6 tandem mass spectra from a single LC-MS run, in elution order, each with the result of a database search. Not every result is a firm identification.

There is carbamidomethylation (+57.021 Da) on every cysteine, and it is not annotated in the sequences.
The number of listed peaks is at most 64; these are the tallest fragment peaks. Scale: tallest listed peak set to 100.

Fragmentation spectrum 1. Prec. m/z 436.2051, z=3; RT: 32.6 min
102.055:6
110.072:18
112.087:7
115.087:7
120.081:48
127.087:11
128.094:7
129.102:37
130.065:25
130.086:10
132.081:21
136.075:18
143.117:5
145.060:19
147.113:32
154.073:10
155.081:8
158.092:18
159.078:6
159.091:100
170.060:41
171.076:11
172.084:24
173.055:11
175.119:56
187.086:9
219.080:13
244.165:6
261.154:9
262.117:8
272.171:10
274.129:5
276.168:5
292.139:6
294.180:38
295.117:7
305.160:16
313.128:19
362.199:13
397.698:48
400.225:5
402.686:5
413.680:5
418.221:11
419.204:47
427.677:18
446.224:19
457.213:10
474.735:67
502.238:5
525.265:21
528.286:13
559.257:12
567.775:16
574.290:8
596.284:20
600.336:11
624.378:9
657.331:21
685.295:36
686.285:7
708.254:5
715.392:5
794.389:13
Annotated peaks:
imm. E	102.055
imm. H	110.072
imm. R-NH3	112.087
internal-GP-CO	127.087
a2	145.060
internal-GP	155.081
y1-NH3	158.092
imm. W	159.091
b2	173.055
y1	175.119
y2	272.171
internal-GPH	292.139
y6++	397.698
y3	400.225
y7++	446.224
y8++	474.735
y4	528.286
y9-NH3++	559.257
y9++	567.775
y10++	596.284
y5	657.331
y6	794.389
Proposed peptides: {"N[Deamidated]GWGPHEQQPR": "90%"}
Order not shown by the fragments: none

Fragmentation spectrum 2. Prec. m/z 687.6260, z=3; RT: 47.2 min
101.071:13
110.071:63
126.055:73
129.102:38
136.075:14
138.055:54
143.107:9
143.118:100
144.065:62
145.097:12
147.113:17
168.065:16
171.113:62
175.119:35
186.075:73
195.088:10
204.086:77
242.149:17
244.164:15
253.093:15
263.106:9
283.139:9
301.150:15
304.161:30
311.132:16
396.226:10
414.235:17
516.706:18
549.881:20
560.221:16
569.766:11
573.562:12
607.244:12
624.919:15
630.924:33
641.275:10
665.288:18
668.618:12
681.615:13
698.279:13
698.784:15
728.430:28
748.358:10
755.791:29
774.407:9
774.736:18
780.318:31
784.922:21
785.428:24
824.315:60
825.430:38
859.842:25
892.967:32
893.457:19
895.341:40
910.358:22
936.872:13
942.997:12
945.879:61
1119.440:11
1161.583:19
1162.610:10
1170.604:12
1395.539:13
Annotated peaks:
imm. H	110.071
a2	143.118
b2	171.113
y1	175.119
b3	242.149
internal-HD	253.093
y2	304.161
b5-H2O	396.226
b5	414.235
y8++	516.706
y9++	560.221
y15+++	607.244
y16+++	630.924
b12++	641.275
y5	665.288
y17+++	668.618
p-H2O+++	681.615
y11++	698.279
b13++	698.784
y12++	755.791
y6	780.318
y13++	824.315
y14++	859.842
y7	895.341
y15++	910.358
y16-H2O++	936.872
y16++	945.879
y9	1119.440
y11	1395.539
Proposed peptides: {"GIATAHDFESHDDMTEER": "99%"}
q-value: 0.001
Protein's organism: Marchantia polymorpha
Peptide ends: one end was not made by the enzyme
Order not shown by the fragments: F8-E9, M14-E16

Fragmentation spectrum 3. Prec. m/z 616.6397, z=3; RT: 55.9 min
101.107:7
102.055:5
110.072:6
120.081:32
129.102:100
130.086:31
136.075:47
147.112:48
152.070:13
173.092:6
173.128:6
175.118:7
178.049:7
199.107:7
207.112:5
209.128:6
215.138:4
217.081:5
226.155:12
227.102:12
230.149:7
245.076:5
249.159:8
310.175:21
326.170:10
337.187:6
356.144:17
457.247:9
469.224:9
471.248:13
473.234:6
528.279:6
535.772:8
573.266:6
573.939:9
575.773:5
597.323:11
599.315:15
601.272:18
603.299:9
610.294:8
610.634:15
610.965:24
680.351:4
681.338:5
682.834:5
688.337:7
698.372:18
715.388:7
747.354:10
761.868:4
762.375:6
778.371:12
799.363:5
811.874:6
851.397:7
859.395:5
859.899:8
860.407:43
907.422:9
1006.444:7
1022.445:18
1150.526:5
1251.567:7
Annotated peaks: no assignments
Proposed peptides: not identified

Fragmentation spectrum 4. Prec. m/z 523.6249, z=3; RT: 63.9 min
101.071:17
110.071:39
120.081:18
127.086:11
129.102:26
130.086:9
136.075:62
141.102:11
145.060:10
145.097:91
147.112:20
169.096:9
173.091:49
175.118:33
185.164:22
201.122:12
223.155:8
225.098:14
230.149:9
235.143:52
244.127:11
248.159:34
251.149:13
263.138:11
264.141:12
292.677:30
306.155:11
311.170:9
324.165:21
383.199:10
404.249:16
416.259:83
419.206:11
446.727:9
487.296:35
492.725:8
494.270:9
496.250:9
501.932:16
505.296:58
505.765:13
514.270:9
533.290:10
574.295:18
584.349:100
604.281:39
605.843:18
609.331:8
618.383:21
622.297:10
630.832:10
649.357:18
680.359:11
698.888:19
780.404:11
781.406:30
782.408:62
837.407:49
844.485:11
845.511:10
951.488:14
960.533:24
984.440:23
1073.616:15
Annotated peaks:
imm. H	110.071
y1-H2O	129.102
y1-NH3	130.086
a2	145.097
y1	147.112
b2	173.091
y2-H2O	230.149
y2	248.159
internal-VSH-H2O	306.155
internal-VSH	324.165
y4	404.249
b5	496.250
y5	505.296
y11++	605.843
b6	609.331
y6	618.383
y12++	649.357
y13++	698.888
y8	845.511
b9	951.488
y9	960.533
y10	1073.616
Proposed peptides: {"TAVSHIN[Deamidated]NLITGVTK": "75%", "TAVSHINN[Deamidated]LITGVTK": "15%"}
Positional isomers that this scan does not fully resolve.
Protein's organism: Marchantia polymorpha

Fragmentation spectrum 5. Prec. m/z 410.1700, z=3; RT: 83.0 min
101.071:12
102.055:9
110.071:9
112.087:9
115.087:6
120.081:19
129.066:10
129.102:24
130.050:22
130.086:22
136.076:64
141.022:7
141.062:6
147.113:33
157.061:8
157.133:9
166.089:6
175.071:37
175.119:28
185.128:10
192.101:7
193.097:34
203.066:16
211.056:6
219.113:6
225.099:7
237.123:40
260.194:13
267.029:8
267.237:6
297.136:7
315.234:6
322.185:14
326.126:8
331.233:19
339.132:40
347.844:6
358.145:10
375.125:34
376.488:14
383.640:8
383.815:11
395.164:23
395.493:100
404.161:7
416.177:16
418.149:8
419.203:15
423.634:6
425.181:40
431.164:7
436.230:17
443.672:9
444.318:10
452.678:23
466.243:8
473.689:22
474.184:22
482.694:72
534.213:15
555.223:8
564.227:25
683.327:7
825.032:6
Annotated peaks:
imm. R-NH3	112.087
imm. F	120.081
imm. Y	136.076
y1	175.119
a2	237.123
y2	322.185
y8+++	376.488
p-H2O+++	404.161
y6-H2O++	416.177
y3-NH3	419.203
y6++	425.181
y3	436.230
y7-H2O++	473.689
y7-NH3++	474.184
y7++	482.694
y8-H2O++	555.223
y8++	564.227
Proposed peptides: {"TYDLFDNFR + a calcium ion in place of two protons (+37.947 Da) (site open)": "90%"}
Protein's organism: Marchantia polymorpha

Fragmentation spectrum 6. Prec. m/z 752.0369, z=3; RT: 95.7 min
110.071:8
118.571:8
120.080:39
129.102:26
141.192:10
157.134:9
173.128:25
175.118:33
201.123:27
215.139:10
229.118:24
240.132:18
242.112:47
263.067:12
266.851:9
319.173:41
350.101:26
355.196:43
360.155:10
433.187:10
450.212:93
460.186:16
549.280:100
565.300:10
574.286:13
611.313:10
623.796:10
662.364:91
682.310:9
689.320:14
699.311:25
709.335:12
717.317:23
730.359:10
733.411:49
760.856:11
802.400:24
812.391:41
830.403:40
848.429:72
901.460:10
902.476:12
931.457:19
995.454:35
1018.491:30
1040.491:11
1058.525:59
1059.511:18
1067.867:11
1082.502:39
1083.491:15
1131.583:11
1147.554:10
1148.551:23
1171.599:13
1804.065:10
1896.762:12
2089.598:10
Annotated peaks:
internal-LS-CO	173.128
y1	175.118
internal-LS	201.123
internal-LD	229.118
b2-H2O	240.132
internal-M[Oxidation]D	263.067
y3	319.173
internal-SM[Oxidation]D	350.101
y4-NH3	433.187
y4	450.212
internal-LCDA	460.186
y5	549.280
y6	662.364
b6-H2O	699.311
b6	717.317
y7	733.411
b13++	760.856
b7-H2O	812.391
b7	830.403
y8	848.429
y9	995.454
y10-CH4SO	1018.491
b9-H2O	1040.491
b9	1058.525
y10	1082.502
y11-CH4SO	1131.583
b10	1171.599
Proposed peptides: {"EKLCDAILDLSM[Oxidation]DALVMGSR selected as M+1": "99%"}
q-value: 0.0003
Protein's organism: Marchantia polymorpha
Order not shown by the fragments: E1-A6, L8-D9, G18-S19

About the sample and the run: Sample from Marchantia polymorpha. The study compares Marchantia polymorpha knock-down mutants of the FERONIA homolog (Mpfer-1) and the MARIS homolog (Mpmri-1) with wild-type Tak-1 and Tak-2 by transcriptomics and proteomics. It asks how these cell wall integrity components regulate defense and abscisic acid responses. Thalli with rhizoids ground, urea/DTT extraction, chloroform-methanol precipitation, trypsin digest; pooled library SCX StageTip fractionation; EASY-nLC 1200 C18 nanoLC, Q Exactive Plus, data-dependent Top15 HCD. Experimental condition: run type: fraction series; material: thallus with rhizoids; pooled conditions: Tak-1, Tak-2, Mpfer-1, Mpmri-1; extract: strong cation exchange fractionation; fraction: SCX fraction 8. Digestion enzyme: trypsin. Spectra from Q Exactive Plus, fragmentation method HCD.